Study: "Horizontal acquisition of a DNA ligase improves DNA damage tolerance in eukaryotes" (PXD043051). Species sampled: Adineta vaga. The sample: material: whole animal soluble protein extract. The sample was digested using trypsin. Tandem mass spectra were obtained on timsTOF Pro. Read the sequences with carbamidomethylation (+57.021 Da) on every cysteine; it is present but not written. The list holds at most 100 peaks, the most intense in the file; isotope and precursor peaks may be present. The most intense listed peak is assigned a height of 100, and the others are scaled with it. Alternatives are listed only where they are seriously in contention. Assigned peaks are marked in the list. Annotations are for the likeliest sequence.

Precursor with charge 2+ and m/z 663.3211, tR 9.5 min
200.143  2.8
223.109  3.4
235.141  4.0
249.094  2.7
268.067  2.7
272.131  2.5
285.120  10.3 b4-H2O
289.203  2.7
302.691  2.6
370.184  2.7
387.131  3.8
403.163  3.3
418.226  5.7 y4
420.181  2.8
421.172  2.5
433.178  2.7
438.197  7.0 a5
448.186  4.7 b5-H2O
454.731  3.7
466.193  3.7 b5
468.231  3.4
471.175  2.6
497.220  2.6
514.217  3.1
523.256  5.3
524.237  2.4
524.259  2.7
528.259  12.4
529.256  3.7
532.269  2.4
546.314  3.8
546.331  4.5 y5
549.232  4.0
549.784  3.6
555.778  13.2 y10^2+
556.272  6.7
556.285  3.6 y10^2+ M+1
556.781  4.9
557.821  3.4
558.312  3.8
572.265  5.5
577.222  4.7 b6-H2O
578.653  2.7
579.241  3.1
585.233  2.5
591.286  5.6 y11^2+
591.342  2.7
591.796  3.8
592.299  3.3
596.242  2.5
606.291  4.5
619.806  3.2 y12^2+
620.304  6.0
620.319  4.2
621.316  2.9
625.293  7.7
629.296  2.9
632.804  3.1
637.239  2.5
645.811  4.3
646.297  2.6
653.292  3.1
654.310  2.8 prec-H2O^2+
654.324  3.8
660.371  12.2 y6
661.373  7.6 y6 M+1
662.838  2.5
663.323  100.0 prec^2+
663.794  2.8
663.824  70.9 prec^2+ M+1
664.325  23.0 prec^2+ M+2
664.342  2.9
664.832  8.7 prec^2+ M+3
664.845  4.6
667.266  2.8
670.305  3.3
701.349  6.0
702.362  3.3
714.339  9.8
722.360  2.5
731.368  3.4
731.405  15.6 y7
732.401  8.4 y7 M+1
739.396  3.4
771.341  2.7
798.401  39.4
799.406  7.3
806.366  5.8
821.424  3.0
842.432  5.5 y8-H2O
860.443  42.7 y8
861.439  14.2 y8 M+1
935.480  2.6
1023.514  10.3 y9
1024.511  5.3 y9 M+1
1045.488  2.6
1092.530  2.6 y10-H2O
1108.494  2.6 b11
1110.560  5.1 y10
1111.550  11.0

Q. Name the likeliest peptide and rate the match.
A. SGASYEANKEAAK 0.99

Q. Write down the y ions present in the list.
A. y4, y5, y6, y7, y8, y9, y10, y11 and y12.

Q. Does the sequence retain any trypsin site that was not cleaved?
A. Number missed: 1, directly after K9.

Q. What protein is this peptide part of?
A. Uncharacterized protein (EDS130_LOCUS563, A0A813WNB6, Adineta ricciae), residues 20 to 32; the same sequence is also encoded elsewhere (other genes: 7).

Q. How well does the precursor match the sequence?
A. From the calculated m/z, 663.3202, an error of +1.3 ppm follows.